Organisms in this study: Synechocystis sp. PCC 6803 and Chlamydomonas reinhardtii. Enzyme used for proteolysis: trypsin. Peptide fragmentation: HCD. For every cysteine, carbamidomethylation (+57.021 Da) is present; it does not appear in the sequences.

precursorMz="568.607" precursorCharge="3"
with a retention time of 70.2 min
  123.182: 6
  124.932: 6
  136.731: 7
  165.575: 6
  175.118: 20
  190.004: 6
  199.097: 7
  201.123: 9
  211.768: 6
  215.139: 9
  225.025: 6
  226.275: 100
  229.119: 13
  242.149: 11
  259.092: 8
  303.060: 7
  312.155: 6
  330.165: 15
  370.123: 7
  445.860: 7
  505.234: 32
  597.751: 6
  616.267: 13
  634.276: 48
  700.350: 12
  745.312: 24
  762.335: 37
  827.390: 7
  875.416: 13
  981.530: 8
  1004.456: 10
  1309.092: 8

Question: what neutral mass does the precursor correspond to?
1702.799 Da, i.e. (m/z − 1.00728) × 3.

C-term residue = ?
Arginine, i.e. R.

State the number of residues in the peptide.
14 amino acid residues.

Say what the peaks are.
y1 = 175.12; y4 = 505.23; y5 = 634.28; y6 = 762.34; y7 = 875.42; y8 = 1004.46; b2 = 229.12; b3 = 330.17; b6 = 700.35; y5-H2O = 616.27; y6-NH3 = 745.31; b3-H2O = 312.16; a2 = 201.12; int(TL) = 215.14; int(LQ) = 242.15; int(EE) = 259.09

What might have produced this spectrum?
VETLQEELQESQDR
Confidence: very strong, 99%
Alternative assignments: none found

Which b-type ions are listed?
b2, b3 and b6.

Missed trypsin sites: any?
Missed sites: 0.